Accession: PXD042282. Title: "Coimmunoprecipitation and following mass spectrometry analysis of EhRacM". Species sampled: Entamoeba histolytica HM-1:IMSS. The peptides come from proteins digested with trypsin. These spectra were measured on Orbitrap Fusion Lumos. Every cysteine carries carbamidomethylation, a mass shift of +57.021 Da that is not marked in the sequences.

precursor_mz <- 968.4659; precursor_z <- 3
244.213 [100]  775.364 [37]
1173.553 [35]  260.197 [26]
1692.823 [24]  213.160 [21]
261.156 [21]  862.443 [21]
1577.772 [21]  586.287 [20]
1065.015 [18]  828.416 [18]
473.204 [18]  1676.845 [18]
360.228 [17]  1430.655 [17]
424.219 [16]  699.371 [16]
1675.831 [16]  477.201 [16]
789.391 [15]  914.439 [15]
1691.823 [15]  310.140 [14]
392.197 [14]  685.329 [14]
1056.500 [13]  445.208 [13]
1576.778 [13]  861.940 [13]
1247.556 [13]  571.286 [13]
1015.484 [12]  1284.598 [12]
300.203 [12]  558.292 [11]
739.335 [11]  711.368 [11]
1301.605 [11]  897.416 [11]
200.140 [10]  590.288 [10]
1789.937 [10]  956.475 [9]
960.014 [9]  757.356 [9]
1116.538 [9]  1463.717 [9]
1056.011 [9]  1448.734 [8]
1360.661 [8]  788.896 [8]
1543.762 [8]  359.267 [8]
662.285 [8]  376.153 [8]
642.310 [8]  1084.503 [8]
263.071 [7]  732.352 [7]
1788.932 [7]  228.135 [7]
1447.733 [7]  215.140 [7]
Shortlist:
1. ITDM[+15.9949]LGQPPDYILEQGTTTQNFYNK, 99%
PTMs: oxidation on M4; Elemental formula: C128H195N31O44S; Calculated monoisotopic mass: 2902.3695 Da; Precursor mass error: +2.2 ppm; Bonds covered: 17 of 24; Residues the ladder does not order: I1-T2, D3-M4, G6-Q7, P8-D10, T19-Q20, N24-K25
Annotated peaks:
- b2, 215.140
- y2, 261.156
- int. PPD, 310.140
- int. DM[+15.9949]L, 376.153
- y3, 424.219
- int. PPDY, 473.204
- b4, 477.201
- y4, 571.286
- int. PPDYI, 586.287
- b5, 590.288
- y11-H2O++, 642.310
- y5, 685.329
- int. PPDYIL, 699.371
- b7-CH4SO, 711.368
- b7-H2O, 757.356
- b7, 775.364
- y7-NH3, 897.416
- y7, 914.439
- y8, 1015.484
- y18-H2O++, 1056.011
- y18-NH3++, 1056.500
- y18++, 1065.015
- b10, 1084.503
- y9, 1116.538
- y10, 1173.553
- b11, 1247.556
- y11-NH3, 1284.598
- y11, 1301.605
- b12, 1360.661
- y12, 1430.655
- y13, 1543.762